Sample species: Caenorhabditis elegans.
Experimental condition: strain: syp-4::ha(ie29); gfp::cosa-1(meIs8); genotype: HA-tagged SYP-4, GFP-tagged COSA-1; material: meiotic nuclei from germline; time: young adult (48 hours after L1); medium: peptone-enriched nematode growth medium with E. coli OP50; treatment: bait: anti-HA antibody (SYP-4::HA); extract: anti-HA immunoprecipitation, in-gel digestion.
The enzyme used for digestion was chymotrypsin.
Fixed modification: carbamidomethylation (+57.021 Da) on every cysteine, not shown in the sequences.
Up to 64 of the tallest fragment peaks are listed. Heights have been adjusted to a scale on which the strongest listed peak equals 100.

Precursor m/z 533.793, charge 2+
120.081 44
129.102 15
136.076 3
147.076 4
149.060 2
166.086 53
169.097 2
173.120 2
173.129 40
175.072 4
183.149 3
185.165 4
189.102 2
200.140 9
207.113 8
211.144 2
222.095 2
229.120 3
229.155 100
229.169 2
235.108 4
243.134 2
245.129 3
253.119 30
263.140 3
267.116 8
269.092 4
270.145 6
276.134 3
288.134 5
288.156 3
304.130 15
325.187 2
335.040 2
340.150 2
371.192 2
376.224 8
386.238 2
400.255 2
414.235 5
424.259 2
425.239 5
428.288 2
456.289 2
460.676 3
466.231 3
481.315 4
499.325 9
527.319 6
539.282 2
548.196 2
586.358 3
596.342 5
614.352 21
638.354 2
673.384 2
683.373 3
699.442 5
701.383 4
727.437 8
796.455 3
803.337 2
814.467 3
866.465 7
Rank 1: SLAKVDISSF
Probability: 99%
Lower-ranked matches: none
Bonds covered: 7 of 9
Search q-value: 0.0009
Measured neutral mass: 1065.571 Da
Peak identities:
120.081	imm F
147.076	SS-CO internal
166.086	y1
173.129	a2
175.072	SS internal
200.140	AK internal
229.120	DI internal
235.108	y2-H2O
253.119	y2
270.145	ISS-H2O internal
288.156	ISS internal
340.150	y3
400.255	b4
414.235	AKVD internal
481.315	b5-H2O
499.325	b5
586.358	a6
596.342	b6-H2O
614.352	b6
699.442	a7
727.437	b7
796.455	b8-H2O
814.467	b8
866.465	y8